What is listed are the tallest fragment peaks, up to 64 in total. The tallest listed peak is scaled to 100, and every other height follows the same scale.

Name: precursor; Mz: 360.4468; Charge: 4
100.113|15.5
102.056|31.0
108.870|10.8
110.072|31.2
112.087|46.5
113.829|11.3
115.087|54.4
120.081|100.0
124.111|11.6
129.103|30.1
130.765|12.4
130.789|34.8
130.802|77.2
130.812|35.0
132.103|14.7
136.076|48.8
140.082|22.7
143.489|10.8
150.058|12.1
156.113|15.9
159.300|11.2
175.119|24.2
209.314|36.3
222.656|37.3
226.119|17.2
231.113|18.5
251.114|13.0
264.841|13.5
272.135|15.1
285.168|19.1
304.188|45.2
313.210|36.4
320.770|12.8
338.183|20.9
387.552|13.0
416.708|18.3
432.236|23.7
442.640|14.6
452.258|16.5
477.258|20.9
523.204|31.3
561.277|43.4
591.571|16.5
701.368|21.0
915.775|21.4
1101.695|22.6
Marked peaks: 338.18: y2 | 304.19: y4++ | 285.17: b2 | 432.24: b3 | 561.28: b4 | 416.71: b6++ | 477.26: y3-NH3 | 272.14: b4-H2O++ | 102.06: immonium E | 112.09: immonium R-NH3 | 120.08: immonium F | 136.08: immonium Y
Rank 1: RQFERDLRRY
How sure: 0.99
PTMs: none
Molecular formula: C62H99N23O17
Monoisotopic mass: 1437.7589 Da
Explained intensity: 36%
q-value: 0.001
Protein: DNA nucleotidylexotransferase (DNTT, P04053)
Order not shown by the fragments: R1-Q2, R5-D6, L7-R8, R9-Y10

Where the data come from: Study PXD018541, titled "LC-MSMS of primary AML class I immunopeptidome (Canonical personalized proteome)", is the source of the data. Material from Homo sapiens was analysed. Recorded for this sample: material: leukemic blasts; clinical group: acute myeloid leukemia; extract: MHC class I peptides. Digestion protocol: none (no protease). Mass spectrometer used: Q Exactive HF.